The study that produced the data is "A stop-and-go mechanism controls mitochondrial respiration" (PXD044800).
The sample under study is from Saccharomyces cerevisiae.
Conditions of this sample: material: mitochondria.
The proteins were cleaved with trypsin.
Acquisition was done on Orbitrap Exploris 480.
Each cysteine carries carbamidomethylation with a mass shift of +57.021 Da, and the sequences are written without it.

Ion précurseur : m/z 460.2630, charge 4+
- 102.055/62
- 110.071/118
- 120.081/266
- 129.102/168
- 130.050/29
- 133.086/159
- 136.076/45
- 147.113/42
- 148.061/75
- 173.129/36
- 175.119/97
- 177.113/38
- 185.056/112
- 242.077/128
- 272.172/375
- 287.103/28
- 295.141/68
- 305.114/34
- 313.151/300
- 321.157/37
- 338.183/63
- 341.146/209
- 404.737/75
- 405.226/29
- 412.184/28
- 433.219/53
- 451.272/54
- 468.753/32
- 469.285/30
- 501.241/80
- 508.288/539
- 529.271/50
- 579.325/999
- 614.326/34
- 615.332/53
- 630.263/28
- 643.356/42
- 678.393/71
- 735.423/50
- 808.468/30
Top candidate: (-17.03)-QAIHLNKLEPELHGKK 90%
Mods: cyclisation to pyroglutamate on the N-terminus
Precursor error: +1.0 ppm
Cleavages seen: 4 of 15
Source protein: Sideroflexin FSF1 (FSF1, Q12029)
Location: 296-311
Species: Saccharomyces cerevisiae
Order taken from the database: Q1-H4, L5-E9, P10-L12, H13-K15
Interpreted peaks:
- 102.055/62 immonium E
- 110.071/118 immonium H
- 120.081/266 unassigned
- 129.102/168 y1-H2O
- 130.050/29 unassigned
- 133.086/159 unassigned
- 136.076/45 unassigned
- 147.113/42 y1
- 148.061/75 unassigned
- 173.129/36 unassigned
- 175.119/97 unassigned
- 177.113/38 unassigned
- 185.056/112 unassigned
- 242.077/128 unassigned
- 272.172/375 unassigned
- 287.103/28 unassigned
- 295.141/68 unassigned
- 305.114/34 unassigned
- 313.151/300 unassigned
- 321.157/37 unassigned
- 338.183/63 unassigned
- 341.146/209 unassigned
- 404.737/75 y7++
- 405.226/29 a4
- 412.184/28 unassigned
- 433.219/53 b4
- 451.272/54 unassigned
- 468.753/32 unassigned
- 469.285/30 y4
- 501.241/80 unassigned
- 508.288/539 unassigned
- 529.271/50 b5-NH3
- 579.325/999 unassigned
- 614.326/34 unassigned
- 615.332/53 unassigned
- 630.263/28 unassigned
- 643.356/42 unassigned
- 678.393/71 unassigned
- 735.423/50 unassigned
- 808.468/30 y7